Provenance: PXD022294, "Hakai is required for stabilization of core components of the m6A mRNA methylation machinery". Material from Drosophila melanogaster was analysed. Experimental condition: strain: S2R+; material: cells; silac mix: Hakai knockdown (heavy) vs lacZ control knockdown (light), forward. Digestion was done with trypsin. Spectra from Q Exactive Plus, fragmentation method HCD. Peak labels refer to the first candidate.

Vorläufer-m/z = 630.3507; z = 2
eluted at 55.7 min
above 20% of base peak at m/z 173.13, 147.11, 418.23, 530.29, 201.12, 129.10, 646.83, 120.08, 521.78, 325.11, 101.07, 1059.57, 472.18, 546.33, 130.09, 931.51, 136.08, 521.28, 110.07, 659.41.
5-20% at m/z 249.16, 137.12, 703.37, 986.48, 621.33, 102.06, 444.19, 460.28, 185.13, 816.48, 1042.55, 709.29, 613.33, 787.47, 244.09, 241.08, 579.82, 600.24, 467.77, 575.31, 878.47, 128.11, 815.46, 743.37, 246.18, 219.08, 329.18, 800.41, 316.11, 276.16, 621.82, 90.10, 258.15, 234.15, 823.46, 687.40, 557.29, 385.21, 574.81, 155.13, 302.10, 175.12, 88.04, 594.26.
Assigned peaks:
147.11  y1 +K
276.16  y2 +Q(+0.98)
460.28  y4 +LA
575.31  y5 +D
816.48  y7 +LK
931.51  y8 +D
1059.57  y9 +Q
530.29  y9^2
579.82  y10^2 +V
201.12  b2 +TV
329.18  b3 +Q
557.29  b5 +DL
800.41  b7 +KD
129.10  y1-18
130.09  y1-17
258.15  y2-18
1042.55  y9-17
521.28  y9-18^2
521.78  y9-17^2
173.13  a2
185.13  int. LA
244.09  int. QD
88.04  D immonium
101.07  Q immonium
Possible sequences:
  TVQDLKDLAQ(+0.98)K [almost certain]
Chemical formula: C54H94N14O20
Calculated mass: 1258.6769 Da
Bonds covered: 9 of 10
Protein: transketolase (Tkt, Q9VHN7)
Precursor neutral mass: 1258.687 Da
Order not fixed by the main ion series: L8-A9